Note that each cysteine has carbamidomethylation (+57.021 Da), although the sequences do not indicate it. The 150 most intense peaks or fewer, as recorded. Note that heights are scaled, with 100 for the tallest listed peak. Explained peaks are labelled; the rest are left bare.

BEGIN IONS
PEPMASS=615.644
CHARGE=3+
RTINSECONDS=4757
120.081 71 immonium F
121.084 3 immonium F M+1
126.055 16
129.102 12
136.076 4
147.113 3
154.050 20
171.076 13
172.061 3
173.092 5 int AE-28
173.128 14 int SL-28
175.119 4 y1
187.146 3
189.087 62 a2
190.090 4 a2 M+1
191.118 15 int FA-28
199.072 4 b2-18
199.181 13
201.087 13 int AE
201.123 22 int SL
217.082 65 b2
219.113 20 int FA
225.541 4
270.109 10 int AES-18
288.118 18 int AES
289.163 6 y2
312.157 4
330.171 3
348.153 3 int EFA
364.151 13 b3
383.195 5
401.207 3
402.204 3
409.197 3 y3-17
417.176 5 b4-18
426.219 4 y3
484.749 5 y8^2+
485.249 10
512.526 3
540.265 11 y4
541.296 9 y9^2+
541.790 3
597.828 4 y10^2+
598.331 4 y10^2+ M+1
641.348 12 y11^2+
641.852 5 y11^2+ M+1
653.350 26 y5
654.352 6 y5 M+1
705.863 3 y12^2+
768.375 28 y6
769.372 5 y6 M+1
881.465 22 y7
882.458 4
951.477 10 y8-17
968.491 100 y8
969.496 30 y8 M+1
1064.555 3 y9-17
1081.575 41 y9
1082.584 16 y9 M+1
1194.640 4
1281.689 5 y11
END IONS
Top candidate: SEFAESLISLDLNHNR
Match probability: 99%
Lower-ranked matches: -
Modifications: none
Chemical formula: C79H125N23O28
Calculated mass: 1843.9064 Da
Intensity explained: 84%
Stretches of unproven order: S1-E2

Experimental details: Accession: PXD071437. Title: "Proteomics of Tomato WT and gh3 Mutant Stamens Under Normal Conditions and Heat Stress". The sample under study is from Solanum lycopersicum. Conditions of this sample: strain: Micro-Tom; material: stamens from 10 mm floral buds. Peptides were generated by digestion with trypsin. Spectra from Q Exactive.